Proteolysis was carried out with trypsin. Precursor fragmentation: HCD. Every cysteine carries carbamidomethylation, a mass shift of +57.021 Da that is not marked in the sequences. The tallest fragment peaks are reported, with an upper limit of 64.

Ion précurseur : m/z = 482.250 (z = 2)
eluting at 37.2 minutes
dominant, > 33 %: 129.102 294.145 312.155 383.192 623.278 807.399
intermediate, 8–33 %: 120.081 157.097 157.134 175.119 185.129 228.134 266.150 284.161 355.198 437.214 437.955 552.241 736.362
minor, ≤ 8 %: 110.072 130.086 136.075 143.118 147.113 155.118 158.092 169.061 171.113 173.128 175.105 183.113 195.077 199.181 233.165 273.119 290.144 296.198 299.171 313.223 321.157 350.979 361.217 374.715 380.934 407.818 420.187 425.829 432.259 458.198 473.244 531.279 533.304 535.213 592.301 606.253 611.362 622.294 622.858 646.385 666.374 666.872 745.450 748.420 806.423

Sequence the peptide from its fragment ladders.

In neutral form, the 2+ precursor at m/z 482.250 has a mass of 962.485 Da.

We read the y series from the C-terminus, starting from water plus a proton (19.018):
y1 175.119: +156.101 = R
y2 290.144: +115.025 = a mass that would fit D
y3 437.214: +147.070 = F
y4 552.241: +115.027 = D
y5 623.278: +71.037 = A
y6 736.362: +113.084 = L/I
y7 807.399: +71.037 = A
From the end of the y ladder to the whole peptide (MH+): 156.09 = perhaps R, or G + V (order unknown)

b series, N-terminal residue first, counted from a proton (1.007):
b? 157.097: +156.090 = perhaps R, or G + V (order unknown)
b? 228.134: +71.037 = A

The steps fix <156.090>ALADF<115.025>R, where a mass stands for residues that they leave open. I and L are not distinguished.

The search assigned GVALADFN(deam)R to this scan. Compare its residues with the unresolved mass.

The gap of 156.090 is GV, calculated 156.090.
The gap of 115.025 is N(deam), calculated 115.027.
The peptide's calculated mass is 962.482 Da.

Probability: 99%
Annotation: immonium F (120.081), a2 (129.102), internal VA-CO (143.118), b2 (157.097), internal AL-CO (157.134), y1-NH3 (158.092), internal VA (171.113), y1 (175.119), internal AL (185.129), b3 (228.134), y2-NH3 (273.119), y2 (290.144), y3-NH3 (420.187), y3 (437.214), precursor-H2O 2+ (473.244), y4-NH3 (535.213), y4 (552.241), y5-NH3 (606.253), y5 (623.278), y6 (736.362), y7 (807.399)